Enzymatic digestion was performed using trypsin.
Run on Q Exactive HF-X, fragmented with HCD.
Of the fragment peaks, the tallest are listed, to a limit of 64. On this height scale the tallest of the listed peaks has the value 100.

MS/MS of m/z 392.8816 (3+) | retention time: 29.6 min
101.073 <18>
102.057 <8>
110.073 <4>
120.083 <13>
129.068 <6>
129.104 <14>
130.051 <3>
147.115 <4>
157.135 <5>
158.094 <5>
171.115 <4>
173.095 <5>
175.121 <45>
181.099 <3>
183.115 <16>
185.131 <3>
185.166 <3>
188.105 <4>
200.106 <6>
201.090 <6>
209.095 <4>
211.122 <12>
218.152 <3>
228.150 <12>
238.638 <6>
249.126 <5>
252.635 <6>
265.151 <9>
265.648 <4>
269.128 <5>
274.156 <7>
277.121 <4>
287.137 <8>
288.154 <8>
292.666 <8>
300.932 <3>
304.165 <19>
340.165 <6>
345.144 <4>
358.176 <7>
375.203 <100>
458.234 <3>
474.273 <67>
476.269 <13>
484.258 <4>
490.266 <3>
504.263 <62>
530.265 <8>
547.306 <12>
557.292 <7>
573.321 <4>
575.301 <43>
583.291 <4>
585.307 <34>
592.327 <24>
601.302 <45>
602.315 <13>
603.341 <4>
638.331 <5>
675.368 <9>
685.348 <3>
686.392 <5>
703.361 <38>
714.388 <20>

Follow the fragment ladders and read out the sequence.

Precursor at m/z 392.8816 and 3+, hence neutral mass 1175.623 Da.

Here is the y series, read from the C-terminus and starting from water plus a proton (19.018):
y1 175.121: +156.103 = R
y2 304.165: +129.044 = E
y3 375.203: +71.038 = A
y4 474.273: +99.070 = V
Beyond the last y ion, up to the whole peptide (MH+): 702.36 = residues not identified by this step

The b ladder begins at 1.007 (a proton) and is read from the N-terminus:
b2 228.150: +227.143 = a gap that may be A + R, or L/I + N, or Q + V (this step gives no order)
b4 504.263: +276.113 = a gap that may be E + F (this step gives no order)
b5 575.301: +71.038 = A
b6 703.361: +128.060 = Q

That gives <gap 227.143><gap 276.113>AQVAER; these steps do not settle the rest.

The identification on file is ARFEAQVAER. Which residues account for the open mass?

AR weighs 227.138, for the gap of 227.143.
FE weighs 276.111, for the gap of 276.113.
The whole peptide comes to 1175.605 Da, against 1175.623 measured.

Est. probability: 99%
Labelled peaks: {"101.073": "Q immonium", "102.057": "E immonium", "120.083": "F immonium", "158.094": "y1-NH3", "171.115": "VA internal", "173.095": "EA-CO internal", "175.121": "y1", "188.105": "y3^2", "200.106": "AQ internal", "201.090": "EA internal", "211.122": "b2-NH3", "228.150": "b2", "249.126": "FE-CO internal", "252.635": "b4^2", "277.121": "FE internal", "287.137": "y2-NH3", "288.154": "b5^2", "292.666": "y5-H2O^2", "304.165": "y2", "358.176": "y3-NH3", "375.203": "y3", "474.273": "y4", "476.269": "a4", "504.263": "b4", "547.306": "a5", "557.292": "b5-H2O", "575.301": "b5", "585.307": "y5-NH3", "675.368": "a6", "685.348": "b6-H2O", "703.361": "b6"}